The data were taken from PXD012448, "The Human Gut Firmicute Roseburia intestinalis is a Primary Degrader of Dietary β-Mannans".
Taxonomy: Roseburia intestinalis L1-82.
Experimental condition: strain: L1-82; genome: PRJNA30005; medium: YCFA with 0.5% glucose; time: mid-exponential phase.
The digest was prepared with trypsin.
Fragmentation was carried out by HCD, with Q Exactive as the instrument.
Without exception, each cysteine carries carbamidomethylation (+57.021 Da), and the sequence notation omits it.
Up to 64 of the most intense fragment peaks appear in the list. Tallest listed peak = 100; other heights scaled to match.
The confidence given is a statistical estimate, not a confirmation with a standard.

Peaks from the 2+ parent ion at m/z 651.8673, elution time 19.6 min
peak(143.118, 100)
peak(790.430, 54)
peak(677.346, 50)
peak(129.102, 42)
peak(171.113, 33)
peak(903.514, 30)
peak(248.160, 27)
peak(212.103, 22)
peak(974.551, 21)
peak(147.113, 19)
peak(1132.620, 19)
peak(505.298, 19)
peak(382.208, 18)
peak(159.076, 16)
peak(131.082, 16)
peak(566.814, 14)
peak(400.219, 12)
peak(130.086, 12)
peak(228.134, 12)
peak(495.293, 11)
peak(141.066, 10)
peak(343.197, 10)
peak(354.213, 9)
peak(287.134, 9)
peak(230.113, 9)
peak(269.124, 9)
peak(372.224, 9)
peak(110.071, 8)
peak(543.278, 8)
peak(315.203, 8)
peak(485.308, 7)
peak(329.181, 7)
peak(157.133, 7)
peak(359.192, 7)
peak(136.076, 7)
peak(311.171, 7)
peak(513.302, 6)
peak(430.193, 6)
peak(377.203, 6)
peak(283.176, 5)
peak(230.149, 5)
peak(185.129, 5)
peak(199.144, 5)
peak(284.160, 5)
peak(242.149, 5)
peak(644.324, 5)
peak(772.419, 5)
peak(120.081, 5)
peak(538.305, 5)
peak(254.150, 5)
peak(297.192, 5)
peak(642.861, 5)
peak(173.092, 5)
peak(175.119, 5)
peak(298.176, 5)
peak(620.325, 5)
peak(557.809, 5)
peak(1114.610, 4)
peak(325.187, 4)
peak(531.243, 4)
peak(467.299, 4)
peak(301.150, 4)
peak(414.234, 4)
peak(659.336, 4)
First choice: GIGTAILGDKETK
Probability correct: 99%
Could also be: none in contention
Modified residues: none
Formula: C56H99N15O20
Bond coverage: 11 of 12
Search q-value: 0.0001
Taxon: Roseburia intestinalis
Observed mass: 1301.720 Da
Residues the ladder does not order: G1-I2
Marked peaks:
a2	143.118
y7	790.430
y6	677.346
y1-H2O	129.102
b2	171.113
y8	903.514
y2	248.160
internal GTA-H2O	212.103
y9	974.551
y1	147.113
y11	1132.620
y4	505.298
b5-H2O	382.208
internal GT	159.076
internal GT-CO	131.082
y11²⁺	566.814
b5	400.219
y1-NH3	130.086
b3	228.134
b6-H2O	495.293
internal GT-H2O	141.066
internal IGTA	343.197
internal GTA	230.113
a5	372.224
a6	485.308
b4	329.181
internal AI-CO	157.133
y3-H2O	359.192
b4-H2O	311.171
b6	513.302
internal GDKE	430.193
y3	377.203
y2-H2O	230.149
internal AI	185.129
y7-H2O	772.419
y10²⁺	538.305
p-H2O²⁺	642.861
internal TA	173.092
y5	620.325
y11-H2O²⁺	557.809
y11-H2O	1114.610
internal GDK	301.150
internal LGDK	414.234
y6-H2O	659.336